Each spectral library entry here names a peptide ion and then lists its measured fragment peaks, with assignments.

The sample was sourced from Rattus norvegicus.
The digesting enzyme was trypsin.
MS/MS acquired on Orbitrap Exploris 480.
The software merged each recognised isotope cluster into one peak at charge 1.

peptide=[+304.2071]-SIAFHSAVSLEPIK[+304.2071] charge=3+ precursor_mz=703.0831
110.071 : 999 [imm(H)]
120.080 : 147 [imm(F)]
136.075 : 76
156.165 : 149
189.960 : 68
201.941 : 66
210.025 : 66
227.077 : 646
230.170 : 282
233.180 : 101
305.213 : 108 [cleaved tag]
323.224 : 94
337.916 : 72
451.319 : 393 [y1]
460.272 : 60
500.779 : 335 [b7-18^2]
505.329 : 66 [b2]
509.785 : 201 [b7^2]
517.366 : 120
557.371 : 67
559.820 : 110
564.402 : 102 [y2]
576.365 : 165 [b3]
632.513 : 62
661.455 : 723 [y3]
688.403 : 91
694.432 : 207
723.435 : 836 [b4]
731.445 : 63
745.928 : 68
750.417 : 65
860.490 : 371 [b5]
872.580 : 69
929.515 : 493 [b6-18]
938.926 : 64
947.524 : 417 [b6]
1022.837 : 67
1141.728 : 195
1186.651 : 317 [b9-18]
2108.291 : 166
Confidence in the match: 0.99

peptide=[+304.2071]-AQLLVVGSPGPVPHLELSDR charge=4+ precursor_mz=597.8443
110.071 : 47 [imm(H)]
120.081 : 57
155.081 : 185 [int(PG)]
169.133 : 147
171.149 : 51 [int(VV-28)]
175.119 : 160 [y1]
199.144 : 45 [int(VV)]
227.075 : 68
235.118 : 111 [int(PH)]
252.134 : 70 [int(PGP)]
309.200 : 94
323.206 : 201
337.710 : 73
351.201 : 108 [int(PGPV)]
365.742 : 98
376.250 : 96 [b1]
394.253 : 56
429.770 : 88
435.226 : 62 [y7^2]
451.319 : 145
490.260 : 60 [y4]
504.309 : 676 [b2]
534.355 : 95
589.398 : 63 [a3]
610.826 : 65
617.392 : 999 [b3]
674.415 : 174
694.408 : 45
705.411 : 55
722.373 : 93
730.476 : 641 [b4]
733.391 : 51
780.911 : 68
818.496 : 51
829.546 : 167 [b5]
966.498 : 717 [y8]
967.498 : 732 [y8 13C]
1162.616 : 50 [y10]
1316.690 : 537 [y12]
1462.761 : 131
Confidence in the match: 0.99

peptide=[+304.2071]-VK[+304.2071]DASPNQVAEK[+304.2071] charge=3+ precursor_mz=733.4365
175.118 : 75
227.079 : 151
230.170 : 261
305.213 : 121 [cleaved tag]
340.160 : 48 [int(PNQ)]
376.287 : 47 [a1]
388.286 : 47
390.208 : 149
404.281 : 115 [b1]
451.318 : 178 [y1]
580.361 : 187 [y2]
651.397 : 475 [y3]
750.465 : 180 [y4]
795.482 : 55
878.522 : 50 [y5]
951.609 : 295 [b3]
954.553 : 70
1022.645 : 89 [b4]
1089.618 : 136 [y7]
1109.677 : 287 [b5]
1292.698 : 89
1305.687 : 243
1310.699 : 710
1320.771 : 155 [b7]
1337.797 : 139
1404.598 : 45
1420.833 : 120 [a8]
1448.828 : 439 [b8]
1465.829 : 999
1547.897 : 161 [b9]
1618.941 : 44 [b10]
1886.042 : 146
1887.882 : 104
1889.854 : 45
2024.141 : 90
2037.986 : 113
2038.152 : 107
2041.998 : 488
2042.165 : 397
2181.262 : 51
Confidence in the match: 0.99

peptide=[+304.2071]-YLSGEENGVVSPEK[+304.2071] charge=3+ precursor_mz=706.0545
136.075 : 100 [imm(Y)]
175.119 : 58
210.025 : 140
227.074 : 175
227.085 : 201
228.133 : 117
230.170 : 140
233.128 : 132
305.213 : 137 [cleaved tag]
339.210 : 124 [y3^2]
354.205 : 73
376.251 : 97
389.181 : 70
451.319 : 491 [y1]
468.278 : 90 [b1]
491.278 : 218
548.368 : 52
566.347 : 107
577.366 : 73
580.366 : 93 [y2]
581.361 : 269 [b2]
604.363 : 113
607.336 : 135
668.393 : 61 [b3]
677.413 : 482 [y3]
695.390 : 69
717.447 : 72
725.413 : 82 [b4]
764.446 : 206 [y4]
808.473 : 55
854.456 : 298 [b5]
863.512 : 137 [y5]
921.555 : 75
961.514 : 112
983.497 : 98 [b6]
1154.562 : 999 [b8]
1251.687 : 203
1253.640 : 60 [b9]
1255.700 : 539
2016.588 : 53
Confidence in the match: 0.99